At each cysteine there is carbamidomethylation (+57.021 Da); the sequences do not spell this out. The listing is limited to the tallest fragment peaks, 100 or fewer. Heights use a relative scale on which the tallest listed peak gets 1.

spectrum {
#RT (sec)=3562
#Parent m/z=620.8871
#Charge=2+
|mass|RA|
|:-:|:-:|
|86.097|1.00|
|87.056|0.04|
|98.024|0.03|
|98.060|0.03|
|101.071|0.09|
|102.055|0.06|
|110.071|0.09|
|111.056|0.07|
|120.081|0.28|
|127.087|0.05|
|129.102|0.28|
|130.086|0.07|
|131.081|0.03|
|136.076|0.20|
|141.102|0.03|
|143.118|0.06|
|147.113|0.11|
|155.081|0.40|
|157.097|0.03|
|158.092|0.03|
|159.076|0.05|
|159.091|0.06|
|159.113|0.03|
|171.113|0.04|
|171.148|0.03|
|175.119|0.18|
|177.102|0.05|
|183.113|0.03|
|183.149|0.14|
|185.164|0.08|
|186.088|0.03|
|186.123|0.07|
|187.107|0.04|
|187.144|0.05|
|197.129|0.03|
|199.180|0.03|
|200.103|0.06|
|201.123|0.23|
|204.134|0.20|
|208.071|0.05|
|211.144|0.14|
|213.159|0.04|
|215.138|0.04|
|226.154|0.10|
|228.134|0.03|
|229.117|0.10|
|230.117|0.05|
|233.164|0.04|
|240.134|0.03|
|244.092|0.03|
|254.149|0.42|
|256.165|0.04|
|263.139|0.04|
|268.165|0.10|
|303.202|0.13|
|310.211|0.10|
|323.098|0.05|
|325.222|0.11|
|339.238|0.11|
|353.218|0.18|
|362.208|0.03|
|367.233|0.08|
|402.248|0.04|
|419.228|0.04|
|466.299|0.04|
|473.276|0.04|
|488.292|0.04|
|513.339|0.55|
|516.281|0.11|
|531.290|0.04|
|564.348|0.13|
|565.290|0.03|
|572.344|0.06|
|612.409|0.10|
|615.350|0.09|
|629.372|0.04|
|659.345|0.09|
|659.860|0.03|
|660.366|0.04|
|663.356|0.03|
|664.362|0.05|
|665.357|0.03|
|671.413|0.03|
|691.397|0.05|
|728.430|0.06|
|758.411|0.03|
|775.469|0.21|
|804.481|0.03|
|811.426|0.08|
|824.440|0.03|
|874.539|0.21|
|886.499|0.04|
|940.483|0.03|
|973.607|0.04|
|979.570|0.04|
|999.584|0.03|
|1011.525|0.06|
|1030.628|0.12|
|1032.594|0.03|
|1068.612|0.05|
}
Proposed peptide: IPGVVYVPLVGK (firm, 99%)
Mods: none
Formula: C61H101N13O14
Intensity explained: 63%
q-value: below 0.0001
Organism: Phaeodactylum tricornutum
Order taken from the database: P8-L9
Annotated peaks: imm L/I = 86.097 | internal PG-CO = 127.087 | y(1)-H2O = 129.102 | y(1)-NH3 = 130.086 | imm Y = 136.076 | y(1) = 147.113 | internal PG = 155.081 | internal GV = 157.097 | a(2) = 183.149 | internal LV-CO = 185.164 | y(2)-H2O = 186.123 | y(2)-NH3 = 187.107 | internal VP = 197.129 | y(2) = 204.134 | b(2) = 211.144 | internal LV = 213.159 | internal PGV = 254.149 | internal GVV = 256.165 | internal VY = 263.139 | b(3) = 268.165 | y(3) = 303.202 | internal VPL = 310.211 | a(4) = 339.238 | internal PGVV = 353.218 | internal VVY = 362.208 | b(4) = 367.233 | internal GVVY = 419.228 | b(5) = 466.299 | internal YVPL = 473.276 | y(5) = 513.339 | internal PGVVY = 516.281 | y(11) 2+ = 564.348 | y(6) = 612.409 | internal PGVVYV = 615.350 | b(7) = 728.430 | y(7) = 775.469 | y(8) = 874.539 | y(9) = 973.607 | y(10) = 1030.628

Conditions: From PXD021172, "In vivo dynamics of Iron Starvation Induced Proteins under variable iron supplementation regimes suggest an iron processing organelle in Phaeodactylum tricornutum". The sample material stems from Phaeodactylum tricornutum. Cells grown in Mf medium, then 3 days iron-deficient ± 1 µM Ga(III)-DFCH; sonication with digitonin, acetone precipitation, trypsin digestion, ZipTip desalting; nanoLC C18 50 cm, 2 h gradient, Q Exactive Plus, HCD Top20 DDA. The sample: material: cells. Protease used: trypsin. The mass spectrometer used for acquisition was Q Exactive Plus.